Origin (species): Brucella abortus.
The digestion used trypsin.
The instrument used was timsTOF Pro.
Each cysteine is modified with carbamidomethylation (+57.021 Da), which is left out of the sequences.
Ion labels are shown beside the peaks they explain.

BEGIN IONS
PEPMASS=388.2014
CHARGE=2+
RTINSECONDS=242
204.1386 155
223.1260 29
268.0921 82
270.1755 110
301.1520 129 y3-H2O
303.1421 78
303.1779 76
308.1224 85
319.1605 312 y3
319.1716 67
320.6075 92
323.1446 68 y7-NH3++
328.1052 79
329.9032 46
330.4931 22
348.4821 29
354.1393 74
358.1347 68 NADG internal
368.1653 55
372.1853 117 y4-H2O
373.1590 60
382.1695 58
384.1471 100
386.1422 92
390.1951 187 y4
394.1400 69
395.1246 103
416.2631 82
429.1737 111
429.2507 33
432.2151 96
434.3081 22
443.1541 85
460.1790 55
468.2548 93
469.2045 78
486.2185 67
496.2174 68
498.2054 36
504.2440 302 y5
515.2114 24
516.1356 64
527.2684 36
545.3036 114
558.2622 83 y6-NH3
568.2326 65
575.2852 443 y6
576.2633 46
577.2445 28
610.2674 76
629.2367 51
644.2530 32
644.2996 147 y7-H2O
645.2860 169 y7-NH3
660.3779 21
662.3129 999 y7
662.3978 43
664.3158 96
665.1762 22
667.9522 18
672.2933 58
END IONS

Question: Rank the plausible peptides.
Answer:
1. LSANADGK (0.99)

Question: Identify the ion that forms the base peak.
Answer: It is y7 at m/z 662.3129: the last 7 residues (SANADGK), charge 1+.